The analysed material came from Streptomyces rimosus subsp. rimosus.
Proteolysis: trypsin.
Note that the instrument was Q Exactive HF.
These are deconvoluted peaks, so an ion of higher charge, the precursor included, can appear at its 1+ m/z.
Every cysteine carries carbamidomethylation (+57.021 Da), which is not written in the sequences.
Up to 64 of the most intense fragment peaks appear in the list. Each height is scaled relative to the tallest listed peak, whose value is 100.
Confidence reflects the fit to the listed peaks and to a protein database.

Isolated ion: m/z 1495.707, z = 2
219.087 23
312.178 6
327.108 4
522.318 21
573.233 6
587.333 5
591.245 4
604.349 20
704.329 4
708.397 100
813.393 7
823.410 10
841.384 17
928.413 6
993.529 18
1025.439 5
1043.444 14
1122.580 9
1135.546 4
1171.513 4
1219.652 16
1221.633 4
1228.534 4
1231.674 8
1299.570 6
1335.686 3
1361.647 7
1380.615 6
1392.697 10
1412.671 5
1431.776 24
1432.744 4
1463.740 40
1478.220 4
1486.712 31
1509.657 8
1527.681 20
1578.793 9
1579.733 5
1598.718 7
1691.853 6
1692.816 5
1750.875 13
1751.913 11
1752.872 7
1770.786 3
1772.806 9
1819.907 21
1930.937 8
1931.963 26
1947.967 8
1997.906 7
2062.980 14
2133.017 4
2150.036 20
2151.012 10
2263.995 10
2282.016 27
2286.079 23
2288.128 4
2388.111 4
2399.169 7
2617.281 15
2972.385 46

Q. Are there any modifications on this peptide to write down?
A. No modifications to list.

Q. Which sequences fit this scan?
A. EGADFALHSDQGALDAGNVEGLDWPIHR
P(correct): 99%
Could also be: none found

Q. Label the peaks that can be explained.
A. 312.178 [y2], 522.318 [y4], 573.233 [b6-H2O], 591.245 [b6], 704.329 [b7], 708.397 [y5], 813.393 [a8], 823.410 [y6], 841.384 [b8], 928.413 [b9], 993.529 [y8], 1025.439 [b10-H2O], 1043.444 [b10], 1122.580 [y9], 1135.546 [y21-NH3^2], 1171.513 [b11], 1221.633 [y10], 1228.534 [b12], 1299.570 [b13], 1335.686 [y11], 1392.697 [y12], 1412.671 [b14], 1463.740 [y13], 1486.712 [precursor-H2O^2], 1509.657 [b15-H2O], 1527.681 [b15], 1578.793 [y14], 1598.718 [b16], 1691.853 [y15], 1819.907 [y17], 1930.937 [y18-NH3], 1947.967 [y18], 1997.906 [b20], 2062.980 [y19], 2133.017 [y20-NH3], 2150.036 [y20]